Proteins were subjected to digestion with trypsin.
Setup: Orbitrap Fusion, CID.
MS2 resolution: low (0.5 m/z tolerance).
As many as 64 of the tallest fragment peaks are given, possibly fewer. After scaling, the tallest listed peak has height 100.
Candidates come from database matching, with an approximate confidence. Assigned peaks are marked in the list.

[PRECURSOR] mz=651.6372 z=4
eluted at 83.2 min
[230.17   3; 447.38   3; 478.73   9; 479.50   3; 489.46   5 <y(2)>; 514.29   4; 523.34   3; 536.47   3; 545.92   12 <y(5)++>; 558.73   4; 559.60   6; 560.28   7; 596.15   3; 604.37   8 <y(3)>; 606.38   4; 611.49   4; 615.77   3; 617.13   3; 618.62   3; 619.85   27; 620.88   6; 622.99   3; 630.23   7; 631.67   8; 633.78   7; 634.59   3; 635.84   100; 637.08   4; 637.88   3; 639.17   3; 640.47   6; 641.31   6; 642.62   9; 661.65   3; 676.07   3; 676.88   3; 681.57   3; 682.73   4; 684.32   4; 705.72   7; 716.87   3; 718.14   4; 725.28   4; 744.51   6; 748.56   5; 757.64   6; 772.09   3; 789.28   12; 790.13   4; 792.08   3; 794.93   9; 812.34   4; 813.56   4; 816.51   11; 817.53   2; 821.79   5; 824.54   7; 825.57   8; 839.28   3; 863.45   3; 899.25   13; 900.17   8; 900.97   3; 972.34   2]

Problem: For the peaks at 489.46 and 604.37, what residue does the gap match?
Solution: With a residue mass of 115.03, aspartate (D) matches the gap of 114.91.

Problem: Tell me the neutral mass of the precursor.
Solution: A neutral mass of 2602.520 Da follows from (m/z − 1.00728) × 4.

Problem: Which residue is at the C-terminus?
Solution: Lysine, K.

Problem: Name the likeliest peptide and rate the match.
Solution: (+229.16)-AM(+15.99)LTPK(+229.16)PAGGDEK(+229.16)DIK(+229.16), probability 0.98

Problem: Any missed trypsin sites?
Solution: Missed cleavage count: 1; located after K13.

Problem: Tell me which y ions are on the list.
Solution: y2, y3 and y5.

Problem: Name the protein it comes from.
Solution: Proliferation marker protein Ki-67 (MKI67, P46013), residues 1173 to 1188.